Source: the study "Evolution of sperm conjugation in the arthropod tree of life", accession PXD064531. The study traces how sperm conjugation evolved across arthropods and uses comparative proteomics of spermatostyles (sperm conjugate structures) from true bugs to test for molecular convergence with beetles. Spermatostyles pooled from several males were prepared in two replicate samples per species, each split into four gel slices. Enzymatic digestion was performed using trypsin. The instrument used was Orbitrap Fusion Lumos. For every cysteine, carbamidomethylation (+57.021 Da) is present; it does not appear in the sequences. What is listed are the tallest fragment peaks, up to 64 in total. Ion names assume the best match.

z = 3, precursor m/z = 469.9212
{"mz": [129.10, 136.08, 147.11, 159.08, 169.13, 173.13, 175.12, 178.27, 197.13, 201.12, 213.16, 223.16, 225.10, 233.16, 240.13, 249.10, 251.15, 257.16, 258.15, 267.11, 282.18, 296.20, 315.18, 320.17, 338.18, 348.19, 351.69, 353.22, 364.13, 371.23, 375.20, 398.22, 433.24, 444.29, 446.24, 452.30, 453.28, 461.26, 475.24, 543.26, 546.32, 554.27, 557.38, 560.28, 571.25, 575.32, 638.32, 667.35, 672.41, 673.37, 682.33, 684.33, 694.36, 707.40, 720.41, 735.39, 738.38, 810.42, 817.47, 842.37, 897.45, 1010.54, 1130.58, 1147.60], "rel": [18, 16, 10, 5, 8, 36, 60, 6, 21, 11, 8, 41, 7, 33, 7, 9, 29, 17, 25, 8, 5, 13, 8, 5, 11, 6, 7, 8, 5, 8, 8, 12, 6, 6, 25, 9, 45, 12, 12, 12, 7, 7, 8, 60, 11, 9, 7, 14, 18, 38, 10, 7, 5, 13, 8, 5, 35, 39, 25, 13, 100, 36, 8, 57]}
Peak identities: 175.12 y1; 375.20 y3; 446.24 y4; 560.28 y5; 673.37 y6; 810.42 y7; 897.45 y8; 1010.54 y9; 1147.60 y10; 398.22 b3; 735.39 b6; 543.26 y5-NH3; 1130.58 y10-NH3; 233.16 a2; 707.40 a6; 173.13 int IS-CO; 201.12 int IS; 223.16 int IH-CO; 225.10 int SH; 251.15 int IH; 320.17 int HIS-H2O; 338.18 int HIS; 475.24 int HISH
Assignment: FIHISHLNAAER
Match confidence: 99%
Other contenders: none close
PTMs: none
Elemental formula: C63H98N20O17
Precursor error: -0.1 ppm
Explained intensity: 58%
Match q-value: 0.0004
Source protein: NADH dehydrogenase [ubiquinone] 1 alpha subcomplex subunit 9, mitochondrial (g.19242, A0A1B6FU20)
Measured neutral mass: 1406.742 Da